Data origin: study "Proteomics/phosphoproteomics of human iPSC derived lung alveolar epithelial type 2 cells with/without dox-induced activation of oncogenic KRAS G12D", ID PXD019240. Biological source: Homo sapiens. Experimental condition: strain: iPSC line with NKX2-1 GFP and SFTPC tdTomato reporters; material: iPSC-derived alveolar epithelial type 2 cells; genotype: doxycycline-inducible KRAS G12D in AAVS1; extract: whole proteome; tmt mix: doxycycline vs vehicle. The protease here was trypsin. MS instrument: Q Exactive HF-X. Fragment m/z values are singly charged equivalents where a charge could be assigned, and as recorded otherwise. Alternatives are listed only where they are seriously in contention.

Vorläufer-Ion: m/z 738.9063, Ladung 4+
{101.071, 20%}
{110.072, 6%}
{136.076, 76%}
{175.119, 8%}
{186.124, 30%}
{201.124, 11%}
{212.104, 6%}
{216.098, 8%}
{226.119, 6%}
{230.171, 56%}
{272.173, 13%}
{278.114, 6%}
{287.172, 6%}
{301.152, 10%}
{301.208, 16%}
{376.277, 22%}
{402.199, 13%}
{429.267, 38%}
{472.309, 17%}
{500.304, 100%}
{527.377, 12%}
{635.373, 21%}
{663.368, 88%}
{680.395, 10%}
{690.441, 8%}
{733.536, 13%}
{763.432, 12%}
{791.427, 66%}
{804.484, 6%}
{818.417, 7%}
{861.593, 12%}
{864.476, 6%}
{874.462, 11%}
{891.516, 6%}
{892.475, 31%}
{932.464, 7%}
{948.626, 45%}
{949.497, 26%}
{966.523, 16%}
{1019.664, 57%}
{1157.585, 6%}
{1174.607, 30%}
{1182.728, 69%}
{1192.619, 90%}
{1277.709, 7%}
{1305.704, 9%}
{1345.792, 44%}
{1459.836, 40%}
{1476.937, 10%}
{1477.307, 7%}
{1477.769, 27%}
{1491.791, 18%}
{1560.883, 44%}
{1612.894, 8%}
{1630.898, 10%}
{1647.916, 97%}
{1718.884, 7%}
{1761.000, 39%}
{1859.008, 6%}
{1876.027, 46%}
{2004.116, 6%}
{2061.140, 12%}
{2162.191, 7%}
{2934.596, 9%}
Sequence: AQAYQTGK[TMT6plex]DISTNYYASQK[TMT6plex]K[TMT6plex]
Chance of being right: 99%
PTMs: a TMT 6/10/11-plex tag on K8, a TMT 6/10/11-plex tag on K19 and a TMT 6/10/11-plex tag on K20
Monoisotopic mass: 2951.5961 Da
Precursor mass error: -0.0 ppm
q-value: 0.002
Protein match: Endoplasmin (HSP90B1, P14625)
Species: Homo sapiens
Neutral mass: 2951.596 Da
Peak assignments:
- y10, 1647.916
- b9, 1192.619
- Imm-Y, 136.076
- y6, 1182.728
- y5, 1019.664
- cleaved tag, 230.171
- y12, 1876.027
- y4, 948.626
- y7, 1345.792
- y9, 1560.883
- y8, 1459.836
- y11, 1761.000
- b9-H2O, 1174.607
- y1, 376.277
- Imm-Q, 101.071
- y2, 733.536
- y3, 861.593
- int IS, 201.124
- y10-NH3, 1630.898
- b10, 1305.704
- int TN, 216.098
- a10, 1277.709
- y12-NH3, 1859.008
- int NY, 278.114